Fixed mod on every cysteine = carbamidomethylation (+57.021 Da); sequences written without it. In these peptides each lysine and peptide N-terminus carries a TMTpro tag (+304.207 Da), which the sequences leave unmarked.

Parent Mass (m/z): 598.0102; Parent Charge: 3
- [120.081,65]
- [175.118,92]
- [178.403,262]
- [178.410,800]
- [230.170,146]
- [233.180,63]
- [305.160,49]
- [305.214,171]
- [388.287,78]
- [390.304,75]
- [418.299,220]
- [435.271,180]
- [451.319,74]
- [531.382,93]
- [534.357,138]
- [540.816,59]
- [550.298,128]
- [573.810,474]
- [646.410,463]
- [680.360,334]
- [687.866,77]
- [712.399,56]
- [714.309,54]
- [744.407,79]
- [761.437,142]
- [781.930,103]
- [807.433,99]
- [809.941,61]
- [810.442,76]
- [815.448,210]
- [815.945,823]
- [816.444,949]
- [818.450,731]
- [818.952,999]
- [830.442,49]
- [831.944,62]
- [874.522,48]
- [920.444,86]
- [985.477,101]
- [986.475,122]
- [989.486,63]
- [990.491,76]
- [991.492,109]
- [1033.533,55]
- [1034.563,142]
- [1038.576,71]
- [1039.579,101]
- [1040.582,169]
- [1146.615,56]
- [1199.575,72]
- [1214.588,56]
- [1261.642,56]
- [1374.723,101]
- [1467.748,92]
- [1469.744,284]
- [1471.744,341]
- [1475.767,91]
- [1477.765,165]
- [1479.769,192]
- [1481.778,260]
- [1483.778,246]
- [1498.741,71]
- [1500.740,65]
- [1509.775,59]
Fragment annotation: 573.810 is y7^2 | 646.410 is b3 | 418.299 is b1 | 305.214 is whole tag | 1374.723 is y9 | 531.382 is b2 | 920.444 is y5 | 687.866 is y9^2 | 390.304 is a1 | 451.319 is y1 | 712.399 is y3 | 1146.615 is y7 | 1261.642 is y8 | 1033.533 is y6
ID: ILDILGETCK plus a sodium ion in place of a proton (+21.982 Da), site not determined (0.90)

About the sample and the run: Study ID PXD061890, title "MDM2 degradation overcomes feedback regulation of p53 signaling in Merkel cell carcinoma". Sample: Homo sapiens. Cleavage enzyme: trypsin. Instrument and fragmentation method: Orbitrap Fusion Lumos, HCD.